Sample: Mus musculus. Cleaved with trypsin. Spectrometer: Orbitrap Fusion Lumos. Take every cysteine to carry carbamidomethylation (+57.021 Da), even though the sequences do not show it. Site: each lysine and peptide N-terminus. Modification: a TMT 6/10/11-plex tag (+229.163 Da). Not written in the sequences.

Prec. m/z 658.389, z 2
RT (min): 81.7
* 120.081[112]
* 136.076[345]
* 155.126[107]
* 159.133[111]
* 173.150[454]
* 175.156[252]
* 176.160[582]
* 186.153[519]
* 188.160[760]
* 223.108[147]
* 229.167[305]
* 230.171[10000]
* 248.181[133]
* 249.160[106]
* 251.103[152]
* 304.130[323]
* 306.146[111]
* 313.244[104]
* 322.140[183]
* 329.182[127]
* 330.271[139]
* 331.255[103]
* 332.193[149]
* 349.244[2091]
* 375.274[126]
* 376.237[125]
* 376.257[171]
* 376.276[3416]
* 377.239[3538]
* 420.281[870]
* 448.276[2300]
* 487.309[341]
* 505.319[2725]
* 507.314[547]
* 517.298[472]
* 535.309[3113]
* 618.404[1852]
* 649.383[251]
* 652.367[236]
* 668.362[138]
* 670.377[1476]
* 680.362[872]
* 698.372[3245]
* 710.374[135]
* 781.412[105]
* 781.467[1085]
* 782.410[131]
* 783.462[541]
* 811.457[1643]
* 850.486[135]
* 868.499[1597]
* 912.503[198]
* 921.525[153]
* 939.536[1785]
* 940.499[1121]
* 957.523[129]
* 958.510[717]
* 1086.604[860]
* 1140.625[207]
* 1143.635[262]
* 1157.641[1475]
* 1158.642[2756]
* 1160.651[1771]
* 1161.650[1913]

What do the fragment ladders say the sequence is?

Precursor m/z 658.389, charge 2+, neutral mass 1314.763 Da.

Take water plus a proton (19.018) as the start and read the y series from the C-terminus:
y1 376.276: +357.258 = K(+229.16)
y2 505.319: +129.043 = E
y3 618.404: +113.085 = L/I
y4 781.467: +163.063 = Y
y5 868.499: +87.032 = S
y6 939.536: +71.037 = A
The whole peptide (MH+) lies 376.23 above the last y ion, matching F with the terminal +229.16

b ladder from the N-terminus, baseline proton = 1.007:
b1 377.239: +376.232 = F with the terminal +229.16
b2 448.276: +71.037 = A
b3 535.309: +87.033 = S
b4 698.372: +163.063 = Y
b5 811.457: +113.085 = L/I
b6 940.499: +129.042 = E
Final b -> MH+ less water: 357.26 = K(+229.16)

It matches FASYIEK, which is 1314.759 Da by calculation. Telling L from I takes more than these masses.

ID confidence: firm, 99%
Peak identities:
- 376.276: y1 +K
- 505.319: y2 +E
- 618.404: y3 +I
- 781.467: y4 +Y
- 868.499: y5 +S
- 939.536: y6 +A
- 377.239: b1 +F
- 448.276: b2 +A
- 535.309: b3 +S
- 698.372: b4 +Y
- 811.457: b5 +I
- 940.499: b6 +E
- 487.309: y2-H2O
- 850.486: y5-H2O
- 921.525: y6-H2O
- 517.298: b3-H2O
- 680.362: b4-H2O
- 349.244: a1
- 420.281: a2
- 507.314: a3
- 670.377: a4
- 783.462: a5
- 912.503: a6
- 649.383: parent-H2O++
- 223.108: internal SY-CO
- 251.103: internal SY
- 304.130: internal ASY-H2O
- 322.140: internal ASY
- 120.081: imm. F
- 136.076: imm. Y
- 230.171: whole tag